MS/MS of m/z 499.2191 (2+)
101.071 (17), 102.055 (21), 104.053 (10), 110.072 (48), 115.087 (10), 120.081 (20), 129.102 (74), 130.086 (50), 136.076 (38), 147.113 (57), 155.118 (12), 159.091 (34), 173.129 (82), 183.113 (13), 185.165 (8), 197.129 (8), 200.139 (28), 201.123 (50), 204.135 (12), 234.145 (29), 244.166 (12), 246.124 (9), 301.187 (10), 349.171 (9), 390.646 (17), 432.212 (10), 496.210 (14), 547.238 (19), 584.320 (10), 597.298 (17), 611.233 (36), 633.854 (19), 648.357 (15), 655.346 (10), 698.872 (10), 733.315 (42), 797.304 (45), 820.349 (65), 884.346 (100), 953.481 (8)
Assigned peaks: 147.113 -> y(1)+ +K | 234.145 -> y(2)+ +S | 349.171 -> y(3)+ +D | 496.210 -> y(4)+ +M(+15.99) | 611.233 -> y(5)+ +D | 884.346 -> y(7)+ +SW | 201.123 -> b(2)+ +IS | 129.102 -> y(1)-H2O+ | 130.086 -> y(1)-NH3+ | 432.212 -> y(4)-CH4SO+ | 547.238 -> y(5)-CH4SO+ | 733.315 -> y(6)-CH4SO+ | 390.646 -> y(6)-NH3++ | 820.349 -> y(7)-CH4SO+ | 183.113 -> b(2)-H2O+ | 173.129 -> a(2)+ | 104.053 -> immonium M | 159.091 -> immonium W
Ranked matches:
1. ISWDM(+15.99)DSK	99%
Modified residues: oxidation on M5
Chemical formula: C42H64N10O16S
Theoretical neutral mass: 996.4222 Da
Intensity explained: 65%
Bonds covered: 7 of 7
Taxon: Mus musculus

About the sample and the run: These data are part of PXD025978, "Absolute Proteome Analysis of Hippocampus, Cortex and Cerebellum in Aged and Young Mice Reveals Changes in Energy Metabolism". The sample was obtained from Mus musculus. Label-free total protein approach proteomics comparing young (1 month) and aged (22 month) mouse brains. Hippocampus, frontal cortex and cerebellum from five animals per age group were analysed to assess age-related changes in energy metabolism and neurotransmission proteins. Conditions of this sample: strain: C57BL/10J; extract: SDS lysate, MED FASP LysC and trypsin digest. Peptides were produced with trypsin as the protease. MS instrument: Q Exactive HF | fragmentation: HCD.